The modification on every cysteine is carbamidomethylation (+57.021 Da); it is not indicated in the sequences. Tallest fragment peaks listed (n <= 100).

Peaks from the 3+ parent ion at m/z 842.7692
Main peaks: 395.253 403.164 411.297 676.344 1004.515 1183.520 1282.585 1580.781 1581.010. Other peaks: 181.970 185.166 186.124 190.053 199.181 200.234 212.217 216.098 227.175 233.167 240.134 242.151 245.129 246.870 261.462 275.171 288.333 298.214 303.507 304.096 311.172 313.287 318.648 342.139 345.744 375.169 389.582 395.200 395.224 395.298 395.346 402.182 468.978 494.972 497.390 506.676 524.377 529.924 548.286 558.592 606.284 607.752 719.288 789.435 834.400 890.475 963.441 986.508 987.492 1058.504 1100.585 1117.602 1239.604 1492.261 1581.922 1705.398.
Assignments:
y2 +QK	275.17
y4 +CL	548.29
y5 +Q	676.34
y6 +I	789.44
y7 +T	890.48
y8 +N	1004.52
y9 +I	1117.60
b7	834.40
b8 +E	963.44
y8-H2O	986.51
y8-NH3	987.49
y9-NH3	1100.59
b2-H2O	240.13
internal IQC	402.18
Candidates, best first:
1. EKYDNLAELYAVINTIQCLQK (prob. 0.99)
Molecular formula: C112H180N28O36S; Error: +0.9 ppm; Share of listed intensity explained: 24%; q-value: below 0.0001; Protein: Vacuolar protein sorting-associated protein 28 homolog (A0A3Q0KH76); Taxon: Schistosoma mansoni; Measured neutral mass: 2525.286 Da

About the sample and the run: Organism(s): Schistosoma mansoni. Sample conditions: material: esophageal fragment; time: adult, 45 days after mouse infection. The peptides result from digestion with trypsin.